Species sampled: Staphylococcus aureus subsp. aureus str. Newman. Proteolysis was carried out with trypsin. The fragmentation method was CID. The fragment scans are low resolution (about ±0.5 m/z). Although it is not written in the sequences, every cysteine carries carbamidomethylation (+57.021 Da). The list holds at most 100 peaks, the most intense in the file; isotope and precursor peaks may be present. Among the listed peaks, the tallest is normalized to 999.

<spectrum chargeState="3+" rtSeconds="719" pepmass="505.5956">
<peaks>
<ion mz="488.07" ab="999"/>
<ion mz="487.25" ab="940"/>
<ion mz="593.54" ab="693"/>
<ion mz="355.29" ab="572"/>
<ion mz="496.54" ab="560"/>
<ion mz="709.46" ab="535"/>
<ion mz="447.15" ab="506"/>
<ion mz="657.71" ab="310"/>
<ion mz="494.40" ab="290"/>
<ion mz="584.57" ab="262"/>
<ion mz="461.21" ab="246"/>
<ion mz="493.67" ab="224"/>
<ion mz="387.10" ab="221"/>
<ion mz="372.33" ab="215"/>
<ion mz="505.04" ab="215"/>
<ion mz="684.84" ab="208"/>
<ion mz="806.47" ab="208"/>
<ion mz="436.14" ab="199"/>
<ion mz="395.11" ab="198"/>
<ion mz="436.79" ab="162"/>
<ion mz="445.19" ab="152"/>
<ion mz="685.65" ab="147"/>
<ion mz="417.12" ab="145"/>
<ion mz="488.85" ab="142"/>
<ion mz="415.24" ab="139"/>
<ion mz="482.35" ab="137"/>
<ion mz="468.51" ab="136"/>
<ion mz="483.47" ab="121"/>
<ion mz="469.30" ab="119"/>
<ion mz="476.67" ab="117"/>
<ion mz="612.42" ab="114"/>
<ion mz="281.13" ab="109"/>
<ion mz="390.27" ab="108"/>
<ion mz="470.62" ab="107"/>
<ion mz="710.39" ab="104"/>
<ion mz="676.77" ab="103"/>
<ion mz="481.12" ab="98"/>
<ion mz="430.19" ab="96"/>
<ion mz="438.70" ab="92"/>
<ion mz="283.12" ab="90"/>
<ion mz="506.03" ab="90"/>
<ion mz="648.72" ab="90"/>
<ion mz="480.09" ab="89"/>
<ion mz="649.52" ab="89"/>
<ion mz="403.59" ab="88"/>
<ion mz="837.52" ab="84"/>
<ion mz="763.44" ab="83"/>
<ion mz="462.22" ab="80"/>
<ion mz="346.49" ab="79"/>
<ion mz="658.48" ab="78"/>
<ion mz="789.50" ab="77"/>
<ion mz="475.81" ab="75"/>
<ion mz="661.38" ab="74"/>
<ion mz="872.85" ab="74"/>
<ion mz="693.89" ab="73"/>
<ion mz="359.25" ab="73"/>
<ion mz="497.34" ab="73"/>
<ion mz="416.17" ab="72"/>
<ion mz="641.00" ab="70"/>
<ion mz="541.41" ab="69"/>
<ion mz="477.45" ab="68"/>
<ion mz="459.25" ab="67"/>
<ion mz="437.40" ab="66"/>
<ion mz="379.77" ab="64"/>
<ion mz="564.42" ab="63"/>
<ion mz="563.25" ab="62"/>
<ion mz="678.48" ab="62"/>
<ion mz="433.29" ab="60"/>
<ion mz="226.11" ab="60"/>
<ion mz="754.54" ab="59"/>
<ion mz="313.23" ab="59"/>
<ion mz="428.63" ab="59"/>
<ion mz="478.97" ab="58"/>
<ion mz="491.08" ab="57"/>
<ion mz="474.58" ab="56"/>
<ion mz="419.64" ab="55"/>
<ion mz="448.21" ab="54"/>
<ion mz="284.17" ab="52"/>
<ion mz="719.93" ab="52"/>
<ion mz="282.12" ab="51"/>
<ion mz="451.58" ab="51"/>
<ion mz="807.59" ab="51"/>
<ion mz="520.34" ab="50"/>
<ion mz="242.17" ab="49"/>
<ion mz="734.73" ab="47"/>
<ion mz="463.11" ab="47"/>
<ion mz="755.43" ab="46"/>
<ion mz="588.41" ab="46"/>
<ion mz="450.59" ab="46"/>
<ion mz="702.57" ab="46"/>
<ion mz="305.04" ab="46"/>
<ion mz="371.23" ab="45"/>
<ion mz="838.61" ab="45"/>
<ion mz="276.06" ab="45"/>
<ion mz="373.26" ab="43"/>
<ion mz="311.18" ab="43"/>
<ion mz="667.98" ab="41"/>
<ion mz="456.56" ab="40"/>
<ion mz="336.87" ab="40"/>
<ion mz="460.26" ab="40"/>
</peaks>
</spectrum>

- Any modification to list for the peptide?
  No, nothing to report.

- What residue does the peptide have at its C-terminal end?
  Residue: lysine (K).

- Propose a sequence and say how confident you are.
  SNKYANKPAEGHAK
Certainty: confident
Could also be: none in contention

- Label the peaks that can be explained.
  y3 = 355.29, y9++ or y13+++ = 476.67, b9++ = 488.07, y5 = 541.41, b5 = 564.42, y11++ = 593.54, y6 = 612.42, y12++ = 657.71, b6 = 678.48, b13++ = 684.84, y7 = 709.46, y7 13C = 710.39, b7 = 806.47, b7 13C = 807.59, y8 = 837.52, y8 13C = 838.61